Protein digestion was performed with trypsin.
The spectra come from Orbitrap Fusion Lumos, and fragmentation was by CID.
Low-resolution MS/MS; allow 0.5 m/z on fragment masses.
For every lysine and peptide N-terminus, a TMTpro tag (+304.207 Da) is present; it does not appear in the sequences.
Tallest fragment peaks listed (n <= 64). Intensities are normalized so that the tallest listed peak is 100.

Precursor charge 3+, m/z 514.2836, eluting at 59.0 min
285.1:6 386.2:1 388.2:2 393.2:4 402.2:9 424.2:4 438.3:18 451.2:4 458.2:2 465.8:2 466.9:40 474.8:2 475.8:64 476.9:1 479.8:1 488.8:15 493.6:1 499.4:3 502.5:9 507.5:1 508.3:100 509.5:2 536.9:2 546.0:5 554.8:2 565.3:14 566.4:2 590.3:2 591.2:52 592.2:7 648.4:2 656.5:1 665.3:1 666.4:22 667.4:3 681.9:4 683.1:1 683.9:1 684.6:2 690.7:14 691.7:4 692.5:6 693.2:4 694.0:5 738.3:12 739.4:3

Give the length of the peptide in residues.
The peptide has 8 residues.

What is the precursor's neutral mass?
It is 1539.829 Da, since (m/z − 1.00728) × 3 gives that value.

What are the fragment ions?
y4(2+) at 402.2, b5(2+) at 438.3, y1 at 451.2, b2-18 at 458.2, y5-18(2+) at 466.9, y5(2+) at 475.8, b6(2+) at 488.8, prec-18(3+) at 508.3, b7(2+) at 546.0, y2 at 565.3, y2 13C at 566.4, y7(2+) at 590.3, b3 at 591.2, b3 13C at 592.2, y3 at 666.4, y3 13C at 667.4, b4 at 738.3, b4 13C at 739.4

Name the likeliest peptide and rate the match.
GNDFHTNK
Posterior probability: 99%
Other contenders: none

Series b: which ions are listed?
b3, b4, b5, b6 and b7.

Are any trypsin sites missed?
No missed sites.

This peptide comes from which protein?
Small ribosomal subunit protein eS17 (Rps17, P63276), residues 25 to 32.

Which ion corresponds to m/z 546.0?
It is b7(2+) at m/z 546.0: the first 7 residues (GNDFHTN), charge 2+.